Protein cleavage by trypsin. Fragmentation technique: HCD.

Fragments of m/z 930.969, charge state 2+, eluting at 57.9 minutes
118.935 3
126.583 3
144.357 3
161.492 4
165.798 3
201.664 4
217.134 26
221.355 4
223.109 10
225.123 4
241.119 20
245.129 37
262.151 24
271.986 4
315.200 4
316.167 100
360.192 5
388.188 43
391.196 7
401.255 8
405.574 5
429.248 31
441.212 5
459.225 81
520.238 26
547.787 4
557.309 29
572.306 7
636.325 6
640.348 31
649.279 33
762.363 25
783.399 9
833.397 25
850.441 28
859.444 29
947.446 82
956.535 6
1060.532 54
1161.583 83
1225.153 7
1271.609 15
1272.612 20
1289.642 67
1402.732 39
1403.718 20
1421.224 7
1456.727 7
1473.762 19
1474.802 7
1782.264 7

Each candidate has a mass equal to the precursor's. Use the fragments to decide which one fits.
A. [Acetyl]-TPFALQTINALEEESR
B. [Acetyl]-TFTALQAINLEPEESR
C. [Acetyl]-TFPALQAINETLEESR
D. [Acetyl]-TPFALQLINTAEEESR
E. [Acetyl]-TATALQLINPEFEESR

The answer is [Acetyl]-TPFALQTINALEEESR, option A.

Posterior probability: 0.99
Assignments:
| m/z | ion |
|---|---|
| 223.11 | b2-H2O |
| 241.12 | b2 |
| 245.13 | y2-NH3 |
| 262.15 | y2 |
| 316.17 | internal-PFA |
| 360.19 | a3 |
| 388.19 | b3 |
| 391.20 | y3 |
| 429.25 | internal-PFAL |
| 441.21 | b4-H2O |
| 459.23 | b4 |
| 520.24 | y4 |
| 557.31 | internal-PFALQ |
| 572.31 | b5 |
| 636.33 | y11-H2O^2 |
| 649.28 | y5 |
| 762.36 | y6 |
| 783.40 | b7-H2O |
| 833.40 | y7 |
| 850.44 | y15-H2O^2 |
| 859.44 | y15^2 |
| 947.45 | y8 |
| 1060.53 | y9 |
| 1161.58 | y10 |
| 1272.61 | y11-NH3 |
| 1289.64 | y11 |
| 1402.73 | y12 |
| 1456.73 | y13-NH3 |
| 1473.76 | y13 |